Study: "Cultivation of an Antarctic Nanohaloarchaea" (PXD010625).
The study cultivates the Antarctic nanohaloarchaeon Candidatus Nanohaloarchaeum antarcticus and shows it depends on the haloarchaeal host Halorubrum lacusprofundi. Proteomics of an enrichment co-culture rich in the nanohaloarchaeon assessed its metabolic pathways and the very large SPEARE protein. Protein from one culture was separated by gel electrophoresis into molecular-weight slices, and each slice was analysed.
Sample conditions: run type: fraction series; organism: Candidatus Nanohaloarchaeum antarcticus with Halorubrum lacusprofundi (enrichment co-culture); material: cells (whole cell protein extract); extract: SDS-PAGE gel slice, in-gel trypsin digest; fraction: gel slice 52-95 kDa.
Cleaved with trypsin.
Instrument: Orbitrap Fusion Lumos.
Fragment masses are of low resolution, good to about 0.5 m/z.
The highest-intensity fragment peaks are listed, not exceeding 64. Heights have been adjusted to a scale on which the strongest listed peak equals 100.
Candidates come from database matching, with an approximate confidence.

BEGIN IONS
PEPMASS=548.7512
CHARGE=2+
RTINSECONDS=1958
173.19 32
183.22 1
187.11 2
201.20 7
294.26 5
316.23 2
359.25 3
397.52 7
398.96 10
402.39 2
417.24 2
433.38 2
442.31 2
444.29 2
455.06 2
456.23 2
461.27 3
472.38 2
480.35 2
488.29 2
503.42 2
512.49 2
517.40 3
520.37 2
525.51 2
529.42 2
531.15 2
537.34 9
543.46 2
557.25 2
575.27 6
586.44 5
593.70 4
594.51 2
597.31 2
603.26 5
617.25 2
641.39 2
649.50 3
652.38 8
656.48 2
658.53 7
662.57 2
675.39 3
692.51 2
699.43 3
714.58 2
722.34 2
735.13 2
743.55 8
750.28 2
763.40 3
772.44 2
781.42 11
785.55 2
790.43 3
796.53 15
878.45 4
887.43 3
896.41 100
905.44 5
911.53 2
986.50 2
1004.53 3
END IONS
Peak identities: 294.26 [y2]; 480.35 [y3]; 537.34 [y4]; 652.38 [y5]; 781.42 [y6]; 896.41 [y7]; 201.20 [b2]; 520.37 [y4-NH3]; 763.40 [y6-H2O]; 878.45 [y7-H2O]; 173.19 [a2]; 417.24 [a4]
Best match: SIDEDGWFK
Posterior probability: 0.99
Mass error: +0.5 ppm
Backbone bonds with an ion: 6 of 8
Precursor neutral mass: 1095.488 Da
Stretches of unproven order: S1-I2, F8-K9